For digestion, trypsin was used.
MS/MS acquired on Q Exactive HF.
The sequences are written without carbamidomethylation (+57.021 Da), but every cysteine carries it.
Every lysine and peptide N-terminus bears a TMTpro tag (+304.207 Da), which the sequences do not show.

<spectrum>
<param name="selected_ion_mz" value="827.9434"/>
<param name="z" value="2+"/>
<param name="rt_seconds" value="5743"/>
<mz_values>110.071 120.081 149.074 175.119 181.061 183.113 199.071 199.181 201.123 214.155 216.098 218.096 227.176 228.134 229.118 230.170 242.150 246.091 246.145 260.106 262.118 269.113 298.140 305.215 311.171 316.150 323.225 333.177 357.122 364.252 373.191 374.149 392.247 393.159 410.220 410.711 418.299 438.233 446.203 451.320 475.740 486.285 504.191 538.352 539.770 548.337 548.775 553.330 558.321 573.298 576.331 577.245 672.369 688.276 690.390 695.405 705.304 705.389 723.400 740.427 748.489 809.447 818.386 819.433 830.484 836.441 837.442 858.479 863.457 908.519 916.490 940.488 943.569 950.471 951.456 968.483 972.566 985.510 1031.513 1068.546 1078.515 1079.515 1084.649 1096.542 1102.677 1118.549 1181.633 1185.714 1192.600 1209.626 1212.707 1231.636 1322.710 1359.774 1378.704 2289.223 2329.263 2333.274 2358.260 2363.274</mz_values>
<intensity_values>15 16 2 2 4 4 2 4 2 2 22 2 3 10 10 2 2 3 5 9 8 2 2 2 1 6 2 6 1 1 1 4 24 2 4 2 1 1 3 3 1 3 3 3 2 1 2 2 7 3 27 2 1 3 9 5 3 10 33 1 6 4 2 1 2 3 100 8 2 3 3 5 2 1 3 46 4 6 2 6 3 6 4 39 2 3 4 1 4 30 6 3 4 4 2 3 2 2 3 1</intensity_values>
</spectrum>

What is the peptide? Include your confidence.
- SPSFNMQLISQV (prob. 99%)

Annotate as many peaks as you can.
| m/z | ion |
|---|---|
| 120.081 | F immonium |
| 183.113 | int. IS-H2O |
| 199.181 | int. LI-CO |
| 201.123 | int. IS |
| 214.155 | int. QL-CO |
| 216.098 | int. SQ |
| 218.096 | int. NM-CO |
| 227.176 | int. LI |
| 228.134 | y2-H2O+ |
| 229.118 | y2-NH3+ |
| 242.150 | int. QL |
| 246.091 | int. NM |
| 246.145 | y2+ |
| 260.106 | int. MQ |
| 262.118 | int. FN |
| 305.215 | whole tag |
| 316.150 | y3-NH3+ |
| 333.177 | y3+ |
| 364.252 | a1+ |
| 373.191 | int. MQL |
| 374.149 | int. NMQ |
| 392.247 | b1+ |
| 393.159 | int. FNM |
| 446.203 | int. PSFN |
| 548.337 | a3+ |
| 558.321 | b3-H2O+ |
| 576.331 | b3+ |
| 577.245 | int. PSFNM |
| 695.405 | a4+ |
| 705.304 | int. PSFNMQ |
| 705.389 | b4-H2O+ |
| 723.400 | b4+ |
| 809.447 | a5+ |
| 819.433 | parent-NH3++ |
| 837.442 | b5+ |
| 940.488 | a6+ |
| 950.471 | b6-H2O+ |
| 951.456 | b6-NH3+ |
| 968.483 | b6+ |
| 1068.546 | a7+ |
| 1079.515 | b7-NH3+ |
| 1096.542 | b7+ |
| 1181.633 | a8+ |
| 1192.600 | b8-NH3+ |
| 1209.626 | b8+ |
| 1322.710 | b9+ |
Likely co-fragmented peptide: TFHPALLQFLVCPLSK, charge 3, m/z 827.15; its peaks: y1+ 451.320, y2+ 538.352, b2+ 553.330, b3+ 690.390, y4+ 748.489, b5+ 858.479, y5+ 908.519, b7+ 1084.649, b8+ 1212.707, b9+ 1359.774